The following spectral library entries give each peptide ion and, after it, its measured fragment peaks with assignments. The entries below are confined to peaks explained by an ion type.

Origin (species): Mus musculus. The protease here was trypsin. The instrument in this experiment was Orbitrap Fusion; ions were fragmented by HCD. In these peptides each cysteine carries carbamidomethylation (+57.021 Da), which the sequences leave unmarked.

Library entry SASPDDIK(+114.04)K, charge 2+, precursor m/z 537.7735
129.102 39 y(1)-18
131.081 36 a(2)
147.112 24 y(1)
159.076 60 b(2)
389.250 30 y(2)
415.225 100 y(6)^2
449.738 14 y(7)-18^2
458.741 25 y(7)^2
617.370 33 y(4)
732.394 59 y(5)
829.441 90 y(6)
916.477 33 y(7)
Match confidence: confident, 98%

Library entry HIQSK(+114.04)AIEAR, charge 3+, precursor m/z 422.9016
110.071 43 immonium H
157.133 9 internal AI-28
158.093 8 y(1)-17
175.119 29 y(1)
185.128 5 internal AI
223.155 48 a(2)
229.130 9 y(2)-17
242.149 5 internal IQ
246.156 54 y(2)
251.150 43 b(2)
314.171 4 internal AIE
357.188 7 y(3)-18
358.169 4 y(3)-17
361.198 33 b(3)-18
375.198 56 y(3)
379.209 15 b(3)
448.230 9 b(4)-18
466.243 13 b(4)
471.256 4 y(4)-17
488.283 71 y(4)
542.298 3 y(5)-17
559.320 100 y(5)
708.372 7 b(5)
779.415 4 b(6)
Match confidence: confident, 99%

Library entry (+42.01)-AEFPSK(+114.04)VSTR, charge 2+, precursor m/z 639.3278
102.055 6 immonium E
114.055 9 b(1)
120.081 16 immonium F
175.119 3 y(1)
243.097 20 b(2)
276.167 1 y(2)
362.170 2 a(3)
363.199 5 y(3)
390.165 2 b(3)
396.223 1 y(6)^2
427.229 2 internal PSK(+114.04)
435.745 1 y(7)-18^2
444.749 35 y(7)^2
462.267 6 y(4)
518.283 8 y(8)^2
526.301 2 internal PSK(+114.04)V
704.407 5 y(5)
791.439 17 y(6)
870.484 3 y(7)-18
871.471 4 y(7)-17
888.490 100 y(7)
1035.559 9 y(8)
Match confidence: confident, 99%

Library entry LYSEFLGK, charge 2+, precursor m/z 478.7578
120.081 13 immonium F
129.102 11 y(1)-18
130.086 4 y(1)-17
136.076 100 immonium Y
147.113 8 y(1)
186.123 4 y(2)-18
189.087 2 internal SE-28
204.134 36 y(2)
217.082 21 internal SE
249.159 64 a(2)
251.102 3 internal YS
277.118 3 internal EF
277.154 10 b(2)
317.218 27 y(3)
346.140 2 internal SEF-18
362.135 5 internal YSE-18
364.149 37 internal SEF
380.145 7 internal YSE
464.287 24 y(4)
527.213 5 internal YSEF
575.319 2 y(5)-18
593.332 8 y(5)
662.350 3 y(6)-18
680.362 84 y(6)
825.414 7 y(7)-18
843.428 43 y(7)
Match confidence: confident, 99%

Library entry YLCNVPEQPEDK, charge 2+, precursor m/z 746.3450
129.102 17 y(1)-18
133.043 10 immonium C(cam)
136.076 32 immonium Y
147.112 6 y(1)
227.102 4 internal PE
244.130 4 y(2)-18
249.159 28 a(2)
262.140 10 y(2)
275.081 24 internal CN
277.154 11 b(2)
342.129 4 internal PED
355.162 17 internal PEQ
374.149 17 internal CNV
421.700 3 y(7)^2
437.187 8 b(3)
488.235 49 y(4)
551.230 4 b(4)
598.283 6 y(5)-18
599.266 12 y(5)-17
616.295 7 y(5)
622.303 4 a(5)
650.299 6 b(5)
696.287 8 internal PEQPED
842.390 100 y(7)
941.465 13 y(8)
1055.500 12 y(9)
1215.521 15 y(10)
Match confidence: confident, 99%